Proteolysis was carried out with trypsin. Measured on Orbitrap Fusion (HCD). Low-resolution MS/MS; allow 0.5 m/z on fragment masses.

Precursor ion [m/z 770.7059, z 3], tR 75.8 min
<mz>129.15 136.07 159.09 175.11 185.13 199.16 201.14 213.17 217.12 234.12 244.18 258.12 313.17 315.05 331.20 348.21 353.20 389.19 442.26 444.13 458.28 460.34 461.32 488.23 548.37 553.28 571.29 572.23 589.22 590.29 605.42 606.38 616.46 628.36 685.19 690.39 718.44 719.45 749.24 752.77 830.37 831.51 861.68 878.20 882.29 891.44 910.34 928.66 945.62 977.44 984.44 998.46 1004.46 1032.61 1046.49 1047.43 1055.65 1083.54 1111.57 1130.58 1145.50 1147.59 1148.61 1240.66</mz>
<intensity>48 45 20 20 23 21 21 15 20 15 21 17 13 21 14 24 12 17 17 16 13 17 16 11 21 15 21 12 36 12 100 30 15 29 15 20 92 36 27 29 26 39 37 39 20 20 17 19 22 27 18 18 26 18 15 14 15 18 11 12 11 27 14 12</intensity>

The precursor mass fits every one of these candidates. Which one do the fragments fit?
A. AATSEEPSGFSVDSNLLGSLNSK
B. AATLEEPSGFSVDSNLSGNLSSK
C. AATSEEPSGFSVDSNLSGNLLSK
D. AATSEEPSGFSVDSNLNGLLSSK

A (AATSEEPSGFSVDSNLLGSLNSK). Matching b and y ions: 17 for A, 6 for B, 13 for C and 13 for D.

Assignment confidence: 0.99
Assigned peaks: 129.15 [y(1)-H2O]; 217.12 [y(2)-NH3]; 234.12 [y(2)]; 244.18 [b(3)]; 313.17 [b(4)-H2O]; 331.20 [b(4)]; 348.21 [y(3)]; 442.26 [b(5)-H2O]; 460.34 [b(5)]; 461.32 [y(4)]; 548.37 [y(5)]; 571.29 [b(6)-H2O]; 589.22 [b(6)]; 590.29 [b(6) isotope]; 605.42 [y(6)]; 606.38 [y(6) isotope]; 718.44 [y(7)]; 719.45 [y(7) isotope]; 830.37 [b(9)]; 831.51 [y(8)]; 861.68 [y(17)^2]; 945.62 [y(9)]; 977.44 [b(10)]; 1032.61 [y(10)]; 1046.49 [b(11)-H2O]; 1130.58 [y(11)-NH3]; 1145.50 [b(12)-H2O]; 1147.59 [y(11)]; 1148.61 [y(11) isotope]